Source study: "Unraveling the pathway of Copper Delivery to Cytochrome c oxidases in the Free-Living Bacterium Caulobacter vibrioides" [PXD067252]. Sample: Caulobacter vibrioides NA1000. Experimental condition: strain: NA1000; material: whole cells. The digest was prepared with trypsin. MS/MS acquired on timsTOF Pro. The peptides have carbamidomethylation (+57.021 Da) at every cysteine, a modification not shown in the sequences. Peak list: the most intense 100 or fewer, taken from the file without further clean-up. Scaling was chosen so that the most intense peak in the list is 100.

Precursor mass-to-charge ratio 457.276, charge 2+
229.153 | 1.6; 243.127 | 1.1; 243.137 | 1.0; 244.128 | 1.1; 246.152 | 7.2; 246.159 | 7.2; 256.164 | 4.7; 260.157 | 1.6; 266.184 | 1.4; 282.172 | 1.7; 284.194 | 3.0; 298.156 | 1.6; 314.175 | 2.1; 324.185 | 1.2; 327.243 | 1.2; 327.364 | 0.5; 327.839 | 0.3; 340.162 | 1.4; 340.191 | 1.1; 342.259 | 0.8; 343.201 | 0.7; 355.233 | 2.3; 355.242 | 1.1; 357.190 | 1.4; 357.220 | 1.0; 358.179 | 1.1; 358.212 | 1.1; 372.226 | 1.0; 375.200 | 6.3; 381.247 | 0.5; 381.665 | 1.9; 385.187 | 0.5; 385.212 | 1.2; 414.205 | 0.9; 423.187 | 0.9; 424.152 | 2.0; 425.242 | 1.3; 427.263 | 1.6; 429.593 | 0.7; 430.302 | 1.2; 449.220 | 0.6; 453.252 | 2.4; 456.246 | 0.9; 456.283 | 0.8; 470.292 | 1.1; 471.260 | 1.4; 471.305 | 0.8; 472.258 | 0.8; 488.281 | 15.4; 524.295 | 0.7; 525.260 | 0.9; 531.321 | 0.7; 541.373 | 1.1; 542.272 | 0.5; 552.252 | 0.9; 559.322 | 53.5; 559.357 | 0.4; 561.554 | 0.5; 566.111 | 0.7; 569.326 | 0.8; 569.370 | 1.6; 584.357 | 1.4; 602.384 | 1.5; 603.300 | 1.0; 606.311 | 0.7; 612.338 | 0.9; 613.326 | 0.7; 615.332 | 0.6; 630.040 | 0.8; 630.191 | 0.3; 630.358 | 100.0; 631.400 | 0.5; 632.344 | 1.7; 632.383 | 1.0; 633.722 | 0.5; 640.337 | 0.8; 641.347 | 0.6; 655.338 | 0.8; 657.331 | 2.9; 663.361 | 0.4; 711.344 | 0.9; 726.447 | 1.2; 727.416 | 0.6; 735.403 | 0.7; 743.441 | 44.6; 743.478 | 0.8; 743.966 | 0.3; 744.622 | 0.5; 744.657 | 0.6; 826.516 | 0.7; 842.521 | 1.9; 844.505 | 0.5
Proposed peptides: {"AVIAALEAR": 0.99}
Elemental formula: C40H72N12O12; Calculated mass: 912.5393 Da; Explained intensity: 75%; Backbone bonds with an ion: 7 of 8; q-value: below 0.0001; Source protein: Poly(A) polymerase/tRNA-nucleotidyltransferase (CCNA_00413, A0A0H3C6S6); Species: Caulobacter vibrioides; Residues the ladder does not order: A8-R9
Assignments: y(2) 246.16, internal-IAA 256.16, b(3)-H2O 266.18, b(3) 284.19, b(4) 355.23, y(3)-H2O 357.19, y(3)-NH3 358.18, y(7) 2+ 372.23, y(3) 375.20, y(4)-NH3 471.26, y(4) 488.28, y(5) 559.32, y(6)-H2O 612.34, y(6)-NH3 613.33, y(6) 630.36, y(7) 743.44, y(8) 842.52